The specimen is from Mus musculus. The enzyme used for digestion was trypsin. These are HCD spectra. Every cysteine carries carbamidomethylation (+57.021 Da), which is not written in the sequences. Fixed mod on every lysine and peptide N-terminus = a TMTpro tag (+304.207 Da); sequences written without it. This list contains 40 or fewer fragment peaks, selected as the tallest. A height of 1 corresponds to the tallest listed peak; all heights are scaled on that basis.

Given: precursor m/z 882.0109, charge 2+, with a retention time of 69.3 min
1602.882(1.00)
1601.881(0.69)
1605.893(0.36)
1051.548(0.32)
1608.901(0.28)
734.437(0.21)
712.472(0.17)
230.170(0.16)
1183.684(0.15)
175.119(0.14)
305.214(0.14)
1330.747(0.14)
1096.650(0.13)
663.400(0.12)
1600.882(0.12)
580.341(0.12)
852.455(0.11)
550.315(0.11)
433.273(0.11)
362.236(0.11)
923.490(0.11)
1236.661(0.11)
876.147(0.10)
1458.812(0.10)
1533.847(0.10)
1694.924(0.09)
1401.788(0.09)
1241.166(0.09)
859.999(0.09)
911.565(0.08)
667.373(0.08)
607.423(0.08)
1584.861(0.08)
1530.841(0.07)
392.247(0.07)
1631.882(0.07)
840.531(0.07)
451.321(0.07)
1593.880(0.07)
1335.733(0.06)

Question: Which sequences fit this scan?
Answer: {"GAFSGQAQPLLTLR": "high, 99%"}

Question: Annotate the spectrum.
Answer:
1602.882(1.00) ?
1601.881(0.69) ?
1605.893(0.36) ?
1051.548(0.32) b8
1608.901(0.28) ?
734.437(0.21) ?
712.472(0.17) y6
230.170(0.16) ?
1183.684(0.15) y11
175.119(0.14) y1
305.214(0.14) tag ion
1330.747(0.14) y12
1096.650(0.13) y10
663.400(0.12) ?
1600.882(0.12) ?
580.341(0.12) b3
852.455(0.11) b6
550.315(0.11) ?
433.273(0.11) b2
362.236(0.11) b1
923.490(0.11) b7
1236.661(0.11) ?
876.147(0.10) ?
1458.812(0.10) ?
1533.847(0.10) ?
1694.924(0.09) ?
1401.788(0.09) y13
1241.166(0.09) ?
859.999(0.09) ?
911.565(0.08) y8
667.373(0.08) b4
607.423(0.08) ?
1584.861(0.08) ?
1530.841(0.07) ?
392.247(0.07) ?
1631.882(0.07) ?
840.531(0.07) y7
451.321(0.07) ?
1593.880(0.07) ?
1335.733(0.06) ?

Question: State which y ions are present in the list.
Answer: y1, y6, y7, y8, y10, y11, y12 and y13.

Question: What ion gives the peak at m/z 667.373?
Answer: The ion b4 accounts for m/z 667.373: the first 4 residues (GAFS), charge 1+.